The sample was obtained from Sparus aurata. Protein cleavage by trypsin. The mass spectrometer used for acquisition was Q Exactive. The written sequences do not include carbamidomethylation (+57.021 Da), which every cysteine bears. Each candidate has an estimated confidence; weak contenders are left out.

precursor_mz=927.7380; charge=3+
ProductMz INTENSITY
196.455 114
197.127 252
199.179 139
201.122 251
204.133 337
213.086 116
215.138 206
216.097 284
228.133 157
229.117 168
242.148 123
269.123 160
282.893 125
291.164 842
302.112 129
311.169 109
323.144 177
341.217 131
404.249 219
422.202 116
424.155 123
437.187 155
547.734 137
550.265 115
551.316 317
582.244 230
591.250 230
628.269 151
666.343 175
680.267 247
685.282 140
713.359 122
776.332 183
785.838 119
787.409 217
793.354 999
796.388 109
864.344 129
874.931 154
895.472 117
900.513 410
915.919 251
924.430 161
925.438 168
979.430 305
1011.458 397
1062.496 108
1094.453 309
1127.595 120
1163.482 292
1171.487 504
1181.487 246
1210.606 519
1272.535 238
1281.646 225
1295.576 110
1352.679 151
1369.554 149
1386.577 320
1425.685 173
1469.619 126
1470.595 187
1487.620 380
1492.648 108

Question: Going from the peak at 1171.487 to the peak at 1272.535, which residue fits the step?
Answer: Subtraction gives 101.048, which matches the residue mass of threonine (T) (101.048).

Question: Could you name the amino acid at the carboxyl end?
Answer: Lysine, i.e. K.

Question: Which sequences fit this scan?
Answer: NAHNQDLWDSLTNTCSEEDFISGK
Confidence in the match: secure, 99%
Alternatives: none

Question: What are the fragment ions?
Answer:
- 204.133: y2
- 291.164: y3
- 404.249: y4
- 551.316: y5
- 666.343: y6
- 924.430: y8
- 1011.458: y9
- 1171.487: y10
- 1272.535: y11
- 1386.577: y12
- 1487.620: y13
- 323.144: b3
- 437.187: b4
- 680.267: b6
- 793.354: b7
- 979.430: b8
- 1094.453: b9
- 547.734: b9++
- 1181.487: b10
- 591.250: b10++
- 1369.554: y12-NH3
- 685.282: y12-NH3++
- 1469.619: y13-H2O
- 1470.595: y13-NH3
- 776.332: b7-NH3
- 1163.482: b10-H2O
- 582.244: b10-H2O++
- 1492.648: b13-NH3
- 197.127: int. LT-H2O
- 201.122: int. SL
- 215.138: int. LT
- 216.097: int. TN
- 229.117: int. DL
- 302.112: int. WD
- 925.438: y8 isotope